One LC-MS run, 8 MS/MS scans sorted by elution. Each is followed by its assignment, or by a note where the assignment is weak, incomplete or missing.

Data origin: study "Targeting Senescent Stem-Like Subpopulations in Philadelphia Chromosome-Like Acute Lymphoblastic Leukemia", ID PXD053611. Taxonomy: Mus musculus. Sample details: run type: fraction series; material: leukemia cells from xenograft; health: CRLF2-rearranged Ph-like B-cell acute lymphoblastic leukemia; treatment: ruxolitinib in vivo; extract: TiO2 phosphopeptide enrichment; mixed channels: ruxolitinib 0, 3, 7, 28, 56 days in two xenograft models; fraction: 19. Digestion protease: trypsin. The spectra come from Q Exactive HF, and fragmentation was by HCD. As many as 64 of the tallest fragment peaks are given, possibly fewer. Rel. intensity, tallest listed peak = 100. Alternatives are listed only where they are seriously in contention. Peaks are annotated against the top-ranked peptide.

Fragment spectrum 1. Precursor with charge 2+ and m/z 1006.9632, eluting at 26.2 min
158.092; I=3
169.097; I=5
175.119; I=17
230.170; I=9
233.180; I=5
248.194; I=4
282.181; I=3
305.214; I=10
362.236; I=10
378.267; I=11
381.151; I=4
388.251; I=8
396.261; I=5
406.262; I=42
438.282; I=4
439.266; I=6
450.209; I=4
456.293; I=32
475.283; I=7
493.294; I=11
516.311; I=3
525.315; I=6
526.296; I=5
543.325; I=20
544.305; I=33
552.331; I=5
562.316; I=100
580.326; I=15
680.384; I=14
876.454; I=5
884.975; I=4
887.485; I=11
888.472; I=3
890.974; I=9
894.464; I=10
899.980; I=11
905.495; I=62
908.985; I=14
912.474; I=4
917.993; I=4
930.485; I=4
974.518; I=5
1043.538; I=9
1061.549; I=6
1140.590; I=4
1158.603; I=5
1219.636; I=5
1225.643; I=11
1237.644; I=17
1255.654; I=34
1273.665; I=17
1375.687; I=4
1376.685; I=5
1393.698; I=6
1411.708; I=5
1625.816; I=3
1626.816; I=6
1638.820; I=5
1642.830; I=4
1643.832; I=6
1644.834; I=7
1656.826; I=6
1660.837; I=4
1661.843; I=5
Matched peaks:
* 175.119 = y1
* 456.293 = y4
* 543.325 = y5
* 680.384 = y6
* 905.495 = y8
* 406.262 = b1
* 493.294 = b2
* 158.092 = y1-NH3
* 438.282 = y4-H2O
* 439.266 = y4-NH3
* 525.315 = y5-H2O
* 526.296 = y5-NH3
* 887.485 = y8-H2O
* 888.472 = y8-NH3
* 974.518 = y9-H3PO4
* 1061.549 = y10-H3PO4
* 1158.603 = y11-H3PO4
* 1255.654 = y12-H3PO4
* 475.283 = b2-H2O
* 562.316 = b3-H3PO4
* 378.267 = a1
* 169.097 = internal-PA
* 282.181 = internal-PAL
* 450.209 = internal-PQHS
* 305.214 = tag ion
Leading candidate: (tmtpro)-TSS(ph)PPSS(ph)PQHSPALR [0.95]
Bond coverage: 7 of 14 | Protein match: PR domain zinc finger protein 2 (Prdm2, A2A7B5) | Position in protein: 733-747 | Observed mass: 2011.912 Da

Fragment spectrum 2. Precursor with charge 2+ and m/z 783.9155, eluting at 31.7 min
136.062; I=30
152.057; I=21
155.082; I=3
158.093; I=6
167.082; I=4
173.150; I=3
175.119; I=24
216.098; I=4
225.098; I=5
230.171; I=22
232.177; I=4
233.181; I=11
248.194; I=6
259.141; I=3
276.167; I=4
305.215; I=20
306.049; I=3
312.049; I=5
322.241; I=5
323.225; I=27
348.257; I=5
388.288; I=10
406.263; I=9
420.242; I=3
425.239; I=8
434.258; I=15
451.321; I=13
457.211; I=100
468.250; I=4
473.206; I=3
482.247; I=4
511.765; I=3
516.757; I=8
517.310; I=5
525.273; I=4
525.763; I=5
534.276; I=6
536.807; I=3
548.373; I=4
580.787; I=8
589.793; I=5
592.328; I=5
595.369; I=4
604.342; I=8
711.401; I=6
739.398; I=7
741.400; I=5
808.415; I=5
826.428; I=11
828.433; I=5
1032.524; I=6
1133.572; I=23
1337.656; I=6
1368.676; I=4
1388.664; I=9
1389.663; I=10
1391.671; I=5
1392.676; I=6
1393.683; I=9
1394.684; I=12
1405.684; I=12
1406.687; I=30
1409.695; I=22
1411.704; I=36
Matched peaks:
* 175.119 = y1
* 276.167 = y2
* 517.310 = y4
* 604.342 = y5
* 741.400 = y6
* 828.433 = y7
* 1032.524 = y9
* 1133.572 = y10
* 434.258 = b1
* 592.328 = b3
* 739.398 = b4
* 826.428 = b5
* 482.247 = b6²⁺
* 525.763 = b7²⁺
* 589.793 = b8²⁺
* 158.093 = y1-NH3
* 259.141 = y2-NH3
* 808.415 = b5-H2O
* 580.787 = b8-H2O²⁺
* 406.263 = a1
* 711.401 = a4
* 305.215 = tag ion
Leading candidate: (tmtpro)-ETGFSHSQITR [0.99]
Bond coverage: 10 of 10 | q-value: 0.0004 | Protein match: Calcineurin B homologous protein 1 (Chp1, P61022) | Position in protein: 20-30 | Observed mass: 1565.816 Da

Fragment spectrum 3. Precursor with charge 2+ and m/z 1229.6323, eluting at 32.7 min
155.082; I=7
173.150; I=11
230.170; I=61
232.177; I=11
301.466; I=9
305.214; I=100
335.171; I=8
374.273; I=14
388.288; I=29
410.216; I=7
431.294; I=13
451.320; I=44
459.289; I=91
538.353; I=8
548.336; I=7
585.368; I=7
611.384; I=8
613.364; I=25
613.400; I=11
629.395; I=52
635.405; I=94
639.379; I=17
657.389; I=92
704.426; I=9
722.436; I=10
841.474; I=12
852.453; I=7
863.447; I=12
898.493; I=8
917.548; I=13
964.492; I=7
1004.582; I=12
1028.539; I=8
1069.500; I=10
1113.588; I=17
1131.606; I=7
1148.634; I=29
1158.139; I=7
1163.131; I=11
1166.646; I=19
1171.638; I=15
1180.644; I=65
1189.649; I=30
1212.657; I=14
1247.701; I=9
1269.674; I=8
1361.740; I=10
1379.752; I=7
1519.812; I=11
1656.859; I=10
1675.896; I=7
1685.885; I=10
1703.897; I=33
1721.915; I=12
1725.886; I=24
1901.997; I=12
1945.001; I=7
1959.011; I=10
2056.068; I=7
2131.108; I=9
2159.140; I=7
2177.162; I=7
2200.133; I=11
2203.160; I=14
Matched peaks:
* 451.320 = y1
* 538.353 = y2
* 635.405 = y3
* 459.289 = b2
* 657.389 = b4
* 841.474 = b6
* 898.493 = b7
* 1113.588 = b9
* 1212.657 = b10
* 1269.674 = b11
* 1656.859 = b15
* 704.426 = y4-H3PO4
* 917.548 = y6-H3PO4
* 1004.582 = y7-H3PO4
* 1148.634 = y9-H3PO4
* 1247.701 = y10-H3PO4
* 1361.740 = y11-H3PO4
* 1519.812 = y13-H3PO4
* 1703.897 = y15-H3PO4
* 852.453 = y15-H3PO4²⁺
* 1901.997 = y17-H3PO4
* 1959.011 = y18-H3PO4
* 639.379 = b4-H2O
* 1725.886 = b16-H3PO4
* 863.447 = b16-H3PO4²⁺
* 374.273 = a1
* 431.294 = a2
* 629.395 = a4
* 1180.644 = p-H3PO4²⁺
* 155.082 = internal-GP
* 305.214 = tag ion
Leading candidate: (tmtpro)-PGPTPSGTNVGSSGRS(ph)PSK(tmtpro) [0.99]
Bond coverage: 11 of 18 | Protein match: Protein transport protein Sec61 subunit beta (Sec61b, Q9CQS8) | Position in protein: 2-20 | Observed mass: 2457.250 Da

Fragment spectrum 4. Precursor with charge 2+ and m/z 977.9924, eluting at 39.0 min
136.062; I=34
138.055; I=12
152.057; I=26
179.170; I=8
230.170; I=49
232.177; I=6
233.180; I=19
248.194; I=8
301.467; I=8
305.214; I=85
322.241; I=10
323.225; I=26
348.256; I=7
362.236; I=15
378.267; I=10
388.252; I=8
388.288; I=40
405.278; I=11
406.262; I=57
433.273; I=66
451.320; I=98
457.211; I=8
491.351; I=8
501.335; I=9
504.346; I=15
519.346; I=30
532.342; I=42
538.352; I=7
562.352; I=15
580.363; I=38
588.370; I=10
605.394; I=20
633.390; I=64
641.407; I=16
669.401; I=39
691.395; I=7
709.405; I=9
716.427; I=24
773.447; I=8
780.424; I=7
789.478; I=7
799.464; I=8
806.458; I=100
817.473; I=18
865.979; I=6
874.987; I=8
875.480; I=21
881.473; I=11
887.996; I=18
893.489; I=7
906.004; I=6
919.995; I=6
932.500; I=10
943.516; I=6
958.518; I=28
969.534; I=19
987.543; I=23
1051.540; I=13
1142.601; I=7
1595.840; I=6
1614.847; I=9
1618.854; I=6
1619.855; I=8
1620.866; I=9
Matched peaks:
* 451.320 = y1
* 580.363 = y2
* 709.405 = y3
* 806.458 = y4
* 406.262 = b1
* 519.346 = b2
* 633.390 = b3
* 780.424 = b4
* 881.473 = b5
* 562.352 = y2-H2O
* 691.395 = y3-H2O
* 875.480 = y5-H3PO4
* 501.335 = b2-H2O
* 716.427 = b4-CH4SO
* 817.473 = b5-CH4SO
* 1051.540 = b7-H3PO4
* 378.267 = a1
* 491.351 = a2
* 605.394 = a3
* 305.214 = tag ion
Leading candidate: (tmtpro)-TLNM(ox)TTS(ph)PEEK(tmtpro) [0.50]; (tmtpro)-TLNM(ox)TT(ph)SPEEK(tmtpro) [0.45]
Localization is not certain.
Protein match: GMP synthase [glutamine-hydrolyzing] (Gmps, Q3THK7) | Position in protein: 326-336 | Observed mass: 1953.970 Da

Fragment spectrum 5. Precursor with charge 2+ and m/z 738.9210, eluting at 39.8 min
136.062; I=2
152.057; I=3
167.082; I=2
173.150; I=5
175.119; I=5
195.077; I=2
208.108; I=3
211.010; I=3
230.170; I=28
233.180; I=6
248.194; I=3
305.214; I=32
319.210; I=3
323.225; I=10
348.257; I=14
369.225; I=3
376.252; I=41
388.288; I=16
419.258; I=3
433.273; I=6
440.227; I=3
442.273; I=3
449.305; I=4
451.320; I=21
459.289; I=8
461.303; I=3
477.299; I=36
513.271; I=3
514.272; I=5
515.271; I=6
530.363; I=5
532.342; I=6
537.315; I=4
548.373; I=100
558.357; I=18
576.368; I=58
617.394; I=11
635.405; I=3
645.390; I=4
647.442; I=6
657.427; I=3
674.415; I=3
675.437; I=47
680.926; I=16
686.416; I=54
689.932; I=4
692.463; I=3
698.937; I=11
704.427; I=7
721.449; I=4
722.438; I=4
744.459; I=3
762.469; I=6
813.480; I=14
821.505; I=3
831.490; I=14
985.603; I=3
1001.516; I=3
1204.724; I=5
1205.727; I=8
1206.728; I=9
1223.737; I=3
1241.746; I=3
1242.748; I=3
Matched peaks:
* 451.320 = y1
* 548.373 = y2
* 376.252 = b1
* 477.299 = b2
* 576.368 = b3
* 675.437 = b4
* 762.469 = b5
* 530.363 = y2-H2O
* 617.394 = y3-H3PO4
* 704.427 = y4-H3PO4
* 459.289 = b2-H2O
* 558.357 = b3-H2O
* 657.427 = b4-H2O
* 744.459 = b5-H2O
* 831.490 = b6-H3PO4
* 348.257 = a1
* 449.305 = a2
* 647.442 = a4
* 689.932 = p-H3PO4²⁺
* 305.214 = tag ion
Leading candidate: (tmtpro)-ATVVSS(ph)PK(tmtpro) [0.95]
Bond coverage: 7 of 7 | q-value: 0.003 | Observed mass: 1475.827 Da

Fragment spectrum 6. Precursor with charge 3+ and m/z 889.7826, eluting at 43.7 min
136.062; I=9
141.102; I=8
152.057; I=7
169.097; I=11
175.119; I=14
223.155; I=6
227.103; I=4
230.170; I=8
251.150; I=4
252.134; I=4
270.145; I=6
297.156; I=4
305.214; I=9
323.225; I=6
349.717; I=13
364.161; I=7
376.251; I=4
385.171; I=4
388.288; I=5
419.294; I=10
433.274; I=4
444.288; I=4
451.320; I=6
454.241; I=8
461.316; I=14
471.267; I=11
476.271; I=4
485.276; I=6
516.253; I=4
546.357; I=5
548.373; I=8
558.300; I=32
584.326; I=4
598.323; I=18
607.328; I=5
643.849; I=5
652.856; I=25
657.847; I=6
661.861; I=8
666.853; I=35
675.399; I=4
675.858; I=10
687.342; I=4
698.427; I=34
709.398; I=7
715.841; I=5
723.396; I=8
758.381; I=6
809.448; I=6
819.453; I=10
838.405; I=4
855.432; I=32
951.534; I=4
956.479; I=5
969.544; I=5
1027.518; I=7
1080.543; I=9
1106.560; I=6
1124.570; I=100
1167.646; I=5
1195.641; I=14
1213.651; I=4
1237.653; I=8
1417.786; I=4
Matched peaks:
* 175.119 = y1
* 471.267 = y4
* 558.300 = y5
* 687.342 = y6
* 758.381 = y7
* 855.432 = y8
* 956.479 = y9
* 1027.518 = y10
* 1124.570 = y11
* 1237.653 = y12
* 461.316 = b1
* 715.841 = b10²⁺
* 454.241 = y4-NH3
* 838.405 = y8-NH3
* 1106.560 = y11-H2O
* 698.427 = b4-H3PO4
* 349.717 = b4-H3PO4²⁺
* 969.544 = b7-H3PO4
* 485.276 = b7-H3PO4²⁺
* 1195.641 = b9-H3PO4
* 598.323 = b9-H3PO4²⁺
* 666.853 = b10-H3PO4²⁺
* 723.396 = b11-H3PO4²⁺
* 141.102 = internal-PA-CO
* 169.097 = internal-PA
* 223.155 = internal-HL-CO
* 227.103 = internal-PE
* 251.150 = internal-HL
* 252.134 = internal-PAT-H2O
* 270.145 = internal-PAT
* 297.156 = internal-PAQ
* 364.161 = internal-PEH
* 385.171 = internal-PAES
* 305.214 = tag ion
Leading candidate: (tmtpro)-RPAS(ph)PSSPEHLPATPAESPAQR [0.95]
Bond coverage: 11 of 21 | Protein match: Sin3 histone deacetylase corepressor complex component SDS3 (Suds3, Q8BR65) | Position in protein: 231-252 | Observed mass: 2666.326 Da

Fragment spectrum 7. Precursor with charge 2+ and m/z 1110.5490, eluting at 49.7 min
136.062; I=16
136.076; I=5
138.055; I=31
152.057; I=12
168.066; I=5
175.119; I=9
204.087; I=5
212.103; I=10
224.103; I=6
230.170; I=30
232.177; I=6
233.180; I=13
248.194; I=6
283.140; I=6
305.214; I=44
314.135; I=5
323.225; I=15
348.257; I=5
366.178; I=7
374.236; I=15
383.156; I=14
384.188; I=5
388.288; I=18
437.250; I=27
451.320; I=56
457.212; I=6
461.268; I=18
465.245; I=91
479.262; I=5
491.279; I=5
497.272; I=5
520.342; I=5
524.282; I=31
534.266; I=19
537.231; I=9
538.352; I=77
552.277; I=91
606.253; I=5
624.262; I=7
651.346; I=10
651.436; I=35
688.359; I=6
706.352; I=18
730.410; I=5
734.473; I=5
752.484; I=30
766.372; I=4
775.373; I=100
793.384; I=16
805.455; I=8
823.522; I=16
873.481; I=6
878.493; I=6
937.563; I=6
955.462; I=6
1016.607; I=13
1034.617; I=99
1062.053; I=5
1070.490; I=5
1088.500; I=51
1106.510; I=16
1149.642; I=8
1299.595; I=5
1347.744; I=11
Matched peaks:
* 451.320 = y1
* 538.352 = y2
* 651.436 = y3
* 752.484 = y4
* 823.522 = y5
* 937.563 = y6
* 1034.617 = y7
* 1149.642 = y8
* 1347.744 = y10
* 465.245 = b1
* 552.277 = b2
* 706.352 = b4
* 520.342 = y2-H2O
* 734.473 = y4-H2O
* 1016.607 = y7-H2O
* 534.266 = b2-H2O
* 775.373 = b5-H3PO4
* 1088.500 = b8-H3PO4
* 1299.595 = b10-H3PO4
* 437.250 = a1
* 524.282 = a2
* 212.103 = internal-PN
* 283.140 = internal-PNA
* 314.135 = internal-PTD
* 384.188 = internal-PNAT
* 497.272 = internal-PNATL
* 305.214 = tag ion
Leading candidate: (tmtpro)-C(cam)SPGS(ph)PTDPNATLSK(tmtpro) [0.75]; (tmtpro)-C(cam)SPGSPT(ph)DPNATLSK(tmtpro) [0.25]
Localization is not certain.
Protein match: Forkhead box protein J2 (Foxj2, Q9ES18) | Position in protein: 42-56 | Observed mass: 2219.083 Da

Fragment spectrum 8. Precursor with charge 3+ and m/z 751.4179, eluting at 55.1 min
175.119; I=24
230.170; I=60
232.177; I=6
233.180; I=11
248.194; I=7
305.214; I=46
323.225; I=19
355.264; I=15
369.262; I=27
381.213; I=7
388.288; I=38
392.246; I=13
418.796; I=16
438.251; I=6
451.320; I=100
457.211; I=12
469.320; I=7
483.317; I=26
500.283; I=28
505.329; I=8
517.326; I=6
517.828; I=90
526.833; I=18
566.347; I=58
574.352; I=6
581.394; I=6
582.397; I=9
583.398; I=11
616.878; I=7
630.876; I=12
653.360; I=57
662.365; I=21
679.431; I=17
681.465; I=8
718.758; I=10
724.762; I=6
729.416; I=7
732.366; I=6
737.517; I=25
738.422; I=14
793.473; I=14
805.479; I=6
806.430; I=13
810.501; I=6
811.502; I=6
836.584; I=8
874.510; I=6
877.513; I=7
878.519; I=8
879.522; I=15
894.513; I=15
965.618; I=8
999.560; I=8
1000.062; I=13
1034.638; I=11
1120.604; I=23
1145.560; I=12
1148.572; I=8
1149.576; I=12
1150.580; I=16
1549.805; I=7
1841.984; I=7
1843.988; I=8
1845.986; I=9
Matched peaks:
* 451.320 = y1
* 566.347 = y2
* 679.431 = y3
* 793.473 = y4
* 894.513 = y5
* 737.517 = b1
* 369.262 = b1²⁺
* 836.584 = b2
* 418.796 = b2²⁺
* 483.317 = b3²⁺
* 517.828 = b4-H3PO4²⁺
* 630.876 = b6-H3PO4²⁺
* 738.422 = b8-H3PO4²⁺
* 718.758 = p-H3PO4³⁺
* 305.214 = tag ion
Leading candidate: (tmtpro)-K(tmtpro)VES(ph)PETNIDK(tmtpro) [0.99]
Bond coverage: 8 of 10 | Protein match: Zinc finger CCCH domain-containing protein 11A (Zc3h11a, Q6NZF1) | Position in protein: 309-319 | Observed mass: 2251.232 Da